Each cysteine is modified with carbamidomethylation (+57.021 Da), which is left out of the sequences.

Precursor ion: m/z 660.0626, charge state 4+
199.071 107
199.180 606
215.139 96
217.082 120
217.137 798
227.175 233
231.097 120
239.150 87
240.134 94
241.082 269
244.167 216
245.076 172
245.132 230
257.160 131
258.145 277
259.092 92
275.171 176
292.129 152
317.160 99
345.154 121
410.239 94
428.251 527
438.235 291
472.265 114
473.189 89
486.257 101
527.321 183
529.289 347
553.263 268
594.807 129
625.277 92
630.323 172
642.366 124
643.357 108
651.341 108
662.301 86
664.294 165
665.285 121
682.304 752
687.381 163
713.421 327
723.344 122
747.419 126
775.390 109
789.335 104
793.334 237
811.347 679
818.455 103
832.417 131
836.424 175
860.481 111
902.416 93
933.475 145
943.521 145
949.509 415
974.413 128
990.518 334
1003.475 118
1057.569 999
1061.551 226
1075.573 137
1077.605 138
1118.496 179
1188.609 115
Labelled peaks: y2+ (275.171), y3+ (438.235), y4+ (553.263), y5+ (682.304), y6+ (811.347), y7+ (974.413), b2+ (227.175), b7+ (836.424), b8+ (949.509), b9+ (1077.605), b13++ (775.390), b14++ (832.417), y2-H2O+ (257.160), y2-NH3+ (258.145), y5-H2O+ (664.294), y6-H2O+ (793.334), a2+ (199.180), internal N[Deamidated]EID (473.189), internal IKN[Deamidated]E (486.257)
Plausible peptides:
- LLTQHENIKN[Deamidated]EIDNYEEDYQK, likely
- LLTQHENIKNEIDN[Deamidated]YEEDYQK, unlikely
The fragments leave the site open.

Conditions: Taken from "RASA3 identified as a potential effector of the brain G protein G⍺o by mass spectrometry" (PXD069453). Source organism: Mus musculus. Sample details: material: whole brain lysate immunoprecipitate; treatment: anti-Gαo IP, GDP; dose: 100 µM nucleotide; extract: gel plug in-gel tryptic digest. The protease here was trypsin. Spectra were acquired on Q Exactive Plus.